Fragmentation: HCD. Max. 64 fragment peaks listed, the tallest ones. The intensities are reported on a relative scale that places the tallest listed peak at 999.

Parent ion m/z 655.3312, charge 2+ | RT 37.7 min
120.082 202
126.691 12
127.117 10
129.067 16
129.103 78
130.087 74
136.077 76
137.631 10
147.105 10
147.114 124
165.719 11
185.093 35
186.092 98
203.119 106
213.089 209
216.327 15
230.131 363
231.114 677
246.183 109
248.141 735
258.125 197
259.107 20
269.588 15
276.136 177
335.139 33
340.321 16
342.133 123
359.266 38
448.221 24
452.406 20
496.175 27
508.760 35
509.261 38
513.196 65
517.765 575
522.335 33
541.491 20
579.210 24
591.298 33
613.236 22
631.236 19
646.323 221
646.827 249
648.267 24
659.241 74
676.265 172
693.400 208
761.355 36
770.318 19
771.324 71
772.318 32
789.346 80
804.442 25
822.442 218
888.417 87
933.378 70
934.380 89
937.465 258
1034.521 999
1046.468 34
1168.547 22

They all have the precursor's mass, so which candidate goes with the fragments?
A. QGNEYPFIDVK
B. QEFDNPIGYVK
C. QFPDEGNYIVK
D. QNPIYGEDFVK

Candidate C.

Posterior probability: 0.99
Fragment assignments: 120.082 = F immonium | 129.103 = y1-H2O | 130.087 = y1-NH3 | 136.077 = Y immonium | 147.114 = y1 | 185.093 = internal-PD-CO | 213.089 = internal-PD | 246.183 = y2 | 248.141 = a2 | 258.125 = b2-H2O | 259.107 = b2-NH3 | 276.136 = b2 | 335.139 = internal-GNY | 342.133 = internal-PDE | 359.266 = y3 | 448.221 = internal-GNYI | 508.760 = y9-H2O++ | 509.261 = y9-H2O++ iso1 | 513.196 = internal-PDEGN | 517.765 = y9++ | 522.335 = y4 | 591.298 = y10++ | 646.323 = precursor-H2O++ | 646.827 = precursor-H2O++ iso1 | 676.265 = internal-PDEGNY | 693.400 = y6 | 770.318 = b7-H2O | 804.442 = y7-H2O | 822.442 = y7 | 933.378 = b8-H2O | 937.465 = y8 | 1034.521 = y9 | 1046.468 = b9-H2O